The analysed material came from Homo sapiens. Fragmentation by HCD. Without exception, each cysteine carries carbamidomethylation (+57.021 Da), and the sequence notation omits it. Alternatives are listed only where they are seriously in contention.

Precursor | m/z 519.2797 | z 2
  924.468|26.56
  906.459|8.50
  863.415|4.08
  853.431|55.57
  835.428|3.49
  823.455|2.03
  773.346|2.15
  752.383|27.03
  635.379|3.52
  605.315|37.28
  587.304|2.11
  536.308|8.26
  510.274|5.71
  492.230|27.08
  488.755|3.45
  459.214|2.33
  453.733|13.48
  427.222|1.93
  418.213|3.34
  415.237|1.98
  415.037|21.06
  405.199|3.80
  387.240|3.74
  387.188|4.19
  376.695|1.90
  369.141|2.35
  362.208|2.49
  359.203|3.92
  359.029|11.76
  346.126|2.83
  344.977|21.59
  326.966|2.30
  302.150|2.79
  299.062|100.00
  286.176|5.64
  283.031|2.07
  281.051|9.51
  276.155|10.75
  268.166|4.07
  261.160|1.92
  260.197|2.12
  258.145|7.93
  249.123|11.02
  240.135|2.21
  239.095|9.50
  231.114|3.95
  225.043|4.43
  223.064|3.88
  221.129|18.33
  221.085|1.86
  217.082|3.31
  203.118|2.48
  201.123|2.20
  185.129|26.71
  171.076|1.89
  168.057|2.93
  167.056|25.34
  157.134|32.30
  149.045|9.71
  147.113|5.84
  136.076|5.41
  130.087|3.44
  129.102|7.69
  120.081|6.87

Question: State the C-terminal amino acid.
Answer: Lysine, symbol K.

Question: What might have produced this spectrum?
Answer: LATFLSEEK, very strong, 99%

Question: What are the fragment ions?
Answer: y1+ at 147.11; y2+ at 276.16; y3+ at 405.20; y4+ at 492.23; y5+ at 605.32; y6+ at 752.38; y6++ at 376.70; y7+ at 853.43; y7++ at 427.22; y8+ at 924.47; b2+ at 185.13; b3+ at 286.18; y1-H2O+ at 129.10; y1-NH3+ at 130.09; y2-H2O+ at 258.15; y3-H2O+ at 387.19; y5-H2O+ at 587.30; y7-H2O+ at 835.43; y7-H2O++ at 418.21; y8-H2O+ at 906.46; y8-H2O++ at 453.73; b3-H2O+ at 268.17; b4-H2O+ at 415.24; a2+ at 157.13; prec-H2O++ at 510.27; internal-LS at 201.12; internal-SE at 217.08; internal-TF-CO at 221.13; internal-TF-H2O at 231.11; internal-TF at 249.12; internal-FL at 261.16; internal-SEE at 346.13; internal-TFL at 362.21; Imm-F at 120.08

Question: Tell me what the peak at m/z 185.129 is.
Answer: The peak at m/z 185.129 belongs to b2+, i.e. the first 2 residues (LA), charge 1+.

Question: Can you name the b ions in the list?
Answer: b2 and b3.

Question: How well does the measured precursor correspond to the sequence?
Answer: m/z (calc) = 519.2793; error = +0.7 ppm.

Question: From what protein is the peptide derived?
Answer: Heat shock transcription factor, Y-linked (HSFY1, Q96LI6), residues 156 to 164.